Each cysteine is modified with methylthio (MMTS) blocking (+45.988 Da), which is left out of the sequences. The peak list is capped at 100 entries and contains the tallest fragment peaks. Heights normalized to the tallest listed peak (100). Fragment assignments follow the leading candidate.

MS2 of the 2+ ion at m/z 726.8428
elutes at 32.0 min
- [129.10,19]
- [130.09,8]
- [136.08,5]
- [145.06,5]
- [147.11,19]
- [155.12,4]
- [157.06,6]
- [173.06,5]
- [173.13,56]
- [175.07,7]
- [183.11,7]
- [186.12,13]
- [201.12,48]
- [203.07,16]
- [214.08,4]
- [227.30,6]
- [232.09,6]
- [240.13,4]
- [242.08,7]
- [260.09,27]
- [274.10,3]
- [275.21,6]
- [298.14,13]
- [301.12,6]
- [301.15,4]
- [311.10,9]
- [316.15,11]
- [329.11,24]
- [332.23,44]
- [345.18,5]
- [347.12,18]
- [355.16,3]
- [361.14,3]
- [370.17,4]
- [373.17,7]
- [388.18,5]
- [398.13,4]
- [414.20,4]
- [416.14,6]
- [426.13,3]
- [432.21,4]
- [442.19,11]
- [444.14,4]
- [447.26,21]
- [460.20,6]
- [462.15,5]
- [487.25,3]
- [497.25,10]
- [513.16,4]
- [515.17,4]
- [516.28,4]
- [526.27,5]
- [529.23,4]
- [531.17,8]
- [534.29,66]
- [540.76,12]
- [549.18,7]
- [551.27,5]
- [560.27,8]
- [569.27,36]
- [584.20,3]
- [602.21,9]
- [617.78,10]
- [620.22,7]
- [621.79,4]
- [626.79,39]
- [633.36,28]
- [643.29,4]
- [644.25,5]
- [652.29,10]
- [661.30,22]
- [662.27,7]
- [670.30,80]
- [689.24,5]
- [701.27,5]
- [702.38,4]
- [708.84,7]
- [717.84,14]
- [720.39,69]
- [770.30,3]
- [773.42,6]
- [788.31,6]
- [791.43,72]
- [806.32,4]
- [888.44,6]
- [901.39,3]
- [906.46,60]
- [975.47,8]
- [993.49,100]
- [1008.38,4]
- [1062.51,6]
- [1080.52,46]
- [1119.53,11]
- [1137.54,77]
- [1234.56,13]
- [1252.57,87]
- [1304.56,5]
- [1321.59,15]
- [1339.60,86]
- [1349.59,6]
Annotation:
- y1 +K, 147.11
- y2 +K, 275.21
- y3 +G, 332.23
- y4 +D, 447.26
- y5 +S, 534.29
- y6 +V, 633.36
- y7 +S, 720.39
- y8 +A, 791.43
- y9 +D, 906.46
- y10 +S, 993.49
- y10++, 497.25
- y11 +S, 1080.52
- y11++, 540.76
- y12 +G, 1137.54
- y12++, 569.27
- y13 +D, 1252.57
- y13++, 626.79
- y14 +S, 1339.60
- y14++, 670.30
- b2 +IS, 201.12
- b3 +D, 316.15
- b4 +G, 373.17
- b5 +S, 460.20
- b7 +SD, 662.27
- y1-H2O, 129.10
- y1-NH3, 130.09
- y5-H2O, 516.28
- y7-H2O, 702.38
- y8-H2O, 773.42
- y9-H2O, 888.44
- y10-H2O, 975.47
- y11-H2O, 1062.51
- y12-H2O, 1119.53
- y12-H2O++, 560.27
- y13-H2O, 1234.56
- y13-H2O++, 617.78
- y14-H2O, 1321.59
- y14-H2O++, 661.30
- b2-H2O, 183.11
- b3-H2O, 298.14
- b4-H2O, 355.16
- b5-H2O, 442.19
- b6-H2O, 529.23
- b7-H2O, 644.25
- b10-H2O, 901.39
- a2, 173.13
- a4, 345.18
- a5, 432.21
- precursor-H2O++, 717.84
- internal GS, 145.06
- internal SS-H2O, 157.06
- internal DG, 173.06
- internal SS, 175.07
- internal GK, 186.12
- internal SD, 203.07
- internal GSS-H2O, 214.08
- internal GSS, 232.09
- internal SDG-H2O, 242.08
- internal SDG, 260.09
- internal SDA, 274.10
- internal DGK, 301.15
- internal SDGS, 347.12
- internal SSDA, 361.14
- internal SDGK, 388.18
Proposed peptides: {"ISDGSSDASVSDGKK": "99%"}
PTMs: none
Explained intensity: 87%
Backbone bonds with an ion: 14 of 14
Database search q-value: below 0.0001

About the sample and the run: The sample derives from Arabidopsis thaliana. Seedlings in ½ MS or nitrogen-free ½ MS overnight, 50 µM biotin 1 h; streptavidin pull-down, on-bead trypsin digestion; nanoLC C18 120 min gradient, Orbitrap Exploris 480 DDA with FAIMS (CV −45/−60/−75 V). Experimental condition: strain: Col-0; material: seedlings, 7-day-old; extract: streptavidin pull-down of biotinylated proteins, on-bead trypsin digest. The digestion used trypsin. Recorded with HCD fragmentation (instrument: Orbitrap Exploris 480).